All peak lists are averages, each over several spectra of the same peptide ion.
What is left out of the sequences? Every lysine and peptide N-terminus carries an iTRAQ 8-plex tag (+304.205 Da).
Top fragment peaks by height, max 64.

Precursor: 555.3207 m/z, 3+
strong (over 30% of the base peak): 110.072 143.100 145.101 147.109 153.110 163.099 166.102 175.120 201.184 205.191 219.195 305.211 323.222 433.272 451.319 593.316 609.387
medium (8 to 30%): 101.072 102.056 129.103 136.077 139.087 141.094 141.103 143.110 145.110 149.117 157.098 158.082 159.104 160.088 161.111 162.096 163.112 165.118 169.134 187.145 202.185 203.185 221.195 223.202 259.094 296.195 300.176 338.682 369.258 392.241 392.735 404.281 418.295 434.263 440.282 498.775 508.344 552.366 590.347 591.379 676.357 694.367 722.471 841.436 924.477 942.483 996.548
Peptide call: SSNTFTLGTK
Estimated probability: 0.99
Modifications: only the fixed ones
Calculated monoisotopic mass: 1662.9402 Da
Bonds covered: 8 of 9
Protein's organism: Escherichia coli
Stretches of unproven order: S2-N3
What each peak is:
- y3-18(2+), 296.20
- intact tag, 305.21
- b1, 392.24
- y1, 451.32
- y2, 552.37
- y3-18, 591.38
- b3, 593.32
- y3, 609.39
- b4-18, 676.36
- b4, 694.37
- y4, 722.47
- b5, 841.44
- b6-18, 924.48
- b6, 942.48

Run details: Species of origin: Escherichia coli. Precursors were fragmented using HCD.